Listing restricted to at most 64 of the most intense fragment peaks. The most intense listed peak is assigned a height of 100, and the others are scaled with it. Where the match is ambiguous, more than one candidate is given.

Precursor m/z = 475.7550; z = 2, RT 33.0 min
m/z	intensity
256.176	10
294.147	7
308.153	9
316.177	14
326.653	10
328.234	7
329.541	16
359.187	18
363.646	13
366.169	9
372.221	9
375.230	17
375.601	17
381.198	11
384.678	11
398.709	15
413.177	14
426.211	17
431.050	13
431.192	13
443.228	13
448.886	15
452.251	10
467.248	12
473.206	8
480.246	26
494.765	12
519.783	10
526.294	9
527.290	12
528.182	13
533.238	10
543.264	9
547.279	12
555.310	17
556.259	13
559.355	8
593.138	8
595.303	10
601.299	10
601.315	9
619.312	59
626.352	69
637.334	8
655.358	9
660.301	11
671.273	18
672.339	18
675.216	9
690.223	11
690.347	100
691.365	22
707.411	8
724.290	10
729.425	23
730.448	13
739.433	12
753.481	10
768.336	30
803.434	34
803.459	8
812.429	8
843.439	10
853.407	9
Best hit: FIAPM(+15.99)LDK, 99%
Formula: C44H71N9O12S | Theoretical neutral mass: 949.4943 Da | Mass error: +1.2 ppm | Explained intensity: 35% | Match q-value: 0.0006 | From protein: Ribulose-phosphate 3-epimerase (rpe, Q57DQ6) | Position in protein: 149-156 | Organism: Brucella abortus | Observed mass: 949.495 Da
Peak assignments: 375.230 = y3 | 467.248 = precursor-17^2+ | 473.206 = internal-PM(+15.99)LD | 555.310 = y5-64 | 601.299 = y5-18 | 619.312 = y5 | 626.352 = y6-64 | 672.339 = y6-18 | 690.347 = y6 | 739.433 = y7-64 | 803.434 = y7

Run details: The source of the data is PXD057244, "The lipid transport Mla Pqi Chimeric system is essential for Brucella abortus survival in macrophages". Organism(s): Brucella abortus. Recorded for this sample: material: cell lysate; extract: Strep-tag affinity pull-down of MpcA (MagStrep XT beads). Digestion protease: trypsin. Spectra from timsTOF Pro.